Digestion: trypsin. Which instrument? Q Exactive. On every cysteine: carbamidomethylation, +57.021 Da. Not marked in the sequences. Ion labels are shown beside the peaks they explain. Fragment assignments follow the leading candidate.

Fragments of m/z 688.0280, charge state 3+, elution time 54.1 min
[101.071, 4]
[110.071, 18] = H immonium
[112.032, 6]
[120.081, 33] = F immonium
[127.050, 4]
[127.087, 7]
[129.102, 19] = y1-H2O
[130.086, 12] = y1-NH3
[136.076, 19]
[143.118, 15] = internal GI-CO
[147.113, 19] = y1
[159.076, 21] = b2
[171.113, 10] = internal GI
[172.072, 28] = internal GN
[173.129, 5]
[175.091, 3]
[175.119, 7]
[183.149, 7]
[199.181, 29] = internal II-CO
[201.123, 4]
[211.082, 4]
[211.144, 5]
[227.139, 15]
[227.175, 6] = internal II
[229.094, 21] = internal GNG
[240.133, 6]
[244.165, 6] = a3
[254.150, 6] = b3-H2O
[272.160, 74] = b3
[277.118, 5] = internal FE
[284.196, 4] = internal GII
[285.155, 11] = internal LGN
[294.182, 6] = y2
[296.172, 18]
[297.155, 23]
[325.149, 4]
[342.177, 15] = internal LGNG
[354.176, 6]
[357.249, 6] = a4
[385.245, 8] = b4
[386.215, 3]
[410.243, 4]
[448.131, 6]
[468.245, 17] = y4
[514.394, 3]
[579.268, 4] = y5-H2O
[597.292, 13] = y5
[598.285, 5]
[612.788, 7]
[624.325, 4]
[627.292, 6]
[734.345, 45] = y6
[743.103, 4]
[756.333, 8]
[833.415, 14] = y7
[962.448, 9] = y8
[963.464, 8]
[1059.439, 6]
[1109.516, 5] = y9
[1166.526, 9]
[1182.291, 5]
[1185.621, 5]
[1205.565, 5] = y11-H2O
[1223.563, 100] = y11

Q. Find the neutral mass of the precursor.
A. Multiplying (m/z − 1.00728) by 3 gives a neutral mass of 2061.062 Da.

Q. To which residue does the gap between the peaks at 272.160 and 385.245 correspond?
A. Peak-to-peak difference 113.085; matches leucine or isoleucine (L/I), residue mass 113.084.

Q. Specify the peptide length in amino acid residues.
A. 20 residues in total.

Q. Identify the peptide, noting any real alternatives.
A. TGIILGNGIGGFEVHESSFK
Conf.: 99%

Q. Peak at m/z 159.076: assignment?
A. mz=159.076; ion=b2; description=the first 2 residues (TG), charge 1+

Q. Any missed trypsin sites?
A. Zero missed sites.

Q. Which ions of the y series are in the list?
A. y1, y2, y4, y5, y6, y7, y8, y9 and y11.